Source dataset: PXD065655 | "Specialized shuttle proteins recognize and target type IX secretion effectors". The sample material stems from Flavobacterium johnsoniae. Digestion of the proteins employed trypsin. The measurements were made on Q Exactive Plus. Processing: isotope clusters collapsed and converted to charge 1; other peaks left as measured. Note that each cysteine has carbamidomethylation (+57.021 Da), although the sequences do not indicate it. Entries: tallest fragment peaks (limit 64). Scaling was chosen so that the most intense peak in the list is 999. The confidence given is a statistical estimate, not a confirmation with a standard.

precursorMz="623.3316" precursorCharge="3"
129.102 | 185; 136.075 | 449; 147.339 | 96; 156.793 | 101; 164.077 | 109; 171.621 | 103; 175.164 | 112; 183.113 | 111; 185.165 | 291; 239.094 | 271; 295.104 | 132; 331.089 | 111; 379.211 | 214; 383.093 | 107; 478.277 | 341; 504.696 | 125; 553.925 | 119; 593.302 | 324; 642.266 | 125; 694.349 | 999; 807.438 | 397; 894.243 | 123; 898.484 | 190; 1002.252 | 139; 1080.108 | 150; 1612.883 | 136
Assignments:
ion	m/z
y3 +FGR	379.211
y4 +V	478.277
y5 +D	593.302
y6 +T	694.349
y7 +I	807.438
b8	898.484
a2	185.165
imm(Y)	136.075
Ranked matches:
- VIKEEEIGYITDVFGR | 90%
Chemical formula: C85H134N20O27
Monoisotopic mass: 1866.9727 Da
Mass error: +0.1 ppm
Explained intensity: 58%
Cleavages seen: 6 of 15
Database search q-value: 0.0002
From protein: Succinylglutamate desuccinylase/aspartoacylase (Fjoh_4403, A5FBK5)
Location: 298-313
Precursor neutral mass: 1866.973 Da